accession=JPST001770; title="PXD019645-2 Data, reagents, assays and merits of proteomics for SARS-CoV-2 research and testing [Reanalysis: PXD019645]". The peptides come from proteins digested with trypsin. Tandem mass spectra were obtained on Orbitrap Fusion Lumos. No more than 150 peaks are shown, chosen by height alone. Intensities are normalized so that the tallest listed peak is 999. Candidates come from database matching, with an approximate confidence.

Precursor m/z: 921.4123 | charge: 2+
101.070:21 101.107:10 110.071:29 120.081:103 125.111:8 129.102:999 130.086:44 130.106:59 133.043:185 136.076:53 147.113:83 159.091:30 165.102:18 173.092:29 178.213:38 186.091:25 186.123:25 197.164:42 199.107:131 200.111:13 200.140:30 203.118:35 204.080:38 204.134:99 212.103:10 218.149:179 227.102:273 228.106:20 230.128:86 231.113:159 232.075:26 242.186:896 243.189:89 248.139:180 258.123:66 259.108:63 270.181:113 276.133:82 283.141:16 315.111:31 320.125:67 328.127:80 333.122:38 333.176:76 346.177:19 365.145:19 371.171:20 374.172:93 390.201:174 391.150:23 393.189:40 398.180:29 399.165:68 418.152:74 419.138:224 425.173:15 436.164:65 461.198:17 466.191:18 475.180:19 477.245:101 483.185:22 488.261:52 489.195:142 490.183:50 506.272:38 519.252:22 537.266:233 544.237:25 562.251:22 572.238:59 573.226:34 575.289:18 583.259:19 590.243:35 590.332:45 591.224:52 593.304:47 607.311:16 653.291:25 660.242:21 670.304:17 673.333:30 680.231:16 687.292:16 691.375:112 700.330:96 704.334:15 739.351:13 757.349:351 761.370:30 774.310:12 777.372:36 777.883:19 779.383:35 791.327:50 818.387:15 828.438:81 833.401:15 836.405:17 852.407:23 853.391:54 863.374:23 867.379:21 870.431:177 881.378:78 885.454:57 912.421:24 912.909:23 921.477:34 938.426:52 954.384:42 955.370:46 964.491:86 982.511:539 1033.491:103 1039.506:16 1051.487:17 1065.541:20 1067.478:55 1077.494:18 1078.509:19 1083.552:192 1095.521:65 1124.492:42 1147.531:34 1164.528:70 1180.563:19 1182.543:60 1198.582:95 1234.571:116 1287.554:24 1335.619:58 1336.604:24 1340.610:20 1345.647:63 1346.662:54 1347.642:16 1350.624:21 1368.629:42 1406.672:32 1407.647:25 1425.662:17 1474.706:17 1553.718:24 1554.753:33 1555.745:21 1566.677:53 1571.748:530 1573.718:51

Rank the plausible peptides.
QFC(+57.02)ATSNYLGYFGDAK
Confidence in the match: confident, 99%

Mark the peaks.
y1 at 147.113 | y2 at 218.149 | y3 at 333.176 | y4 at 390.201 | y5 at 537.266 | y6 at 700.330 | y7 at 757.349 | y8 at 870.431 | y9 at 1033.491 | y10 at 1147.531 | y11 at 1234.571 | y12 at 1335.619 | y13 at 1406.672 | y14 at 1566.677 | b2 at 276.133 | b3 at 436.164 | y1-H2O at 129.102 | y1-NH3 at 130.086 | y2-H2O at 200.140 | y5-H2O at 519.252 | b2-H2O at 258.123 | b2-NH3 at 259.108 | b3-H2O at 418.152 | b3-NH3 at 419.138 | b4-H2O at 489.195 | b5-H2O at 590.243 | b5-NH3 at 591.224 | b8-H2O at 954.384 | b8-NH3 at 955.370 | b10-H2O at 1124.492 | b11-H2O at 1287.554 | a1 at 101.070 | a2 at 248.139 | p-NH3 2+ at 912.909 | internal-C(+57.02)AT-H2O at 315.111 | internal-FGD at 320.125 | internal-C(+57.02)AT at 333.122 | internal-SNY at 365.145 | internal-TSNY at 466.191 | internal-YFGD at 483.185 | K immonium at 101.107 | F immonium at 120.081 | C(cam) immonium at 133.043 | Y immonium at 136.076 | y1-H2O isotope at 130.106

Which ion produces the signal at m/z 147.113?
m/z 147.113 = y1; the last residue (K), charge 1+.

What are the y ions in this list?
y1, y2, y3, y4, y5, y6, y7, y8, y9, y10, y11, y12, y13 and y14.

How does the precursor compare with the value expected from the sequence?
The error is +0.5 ppm, given a calculated m/z of 921.4118.

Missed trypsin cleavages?
None were missed.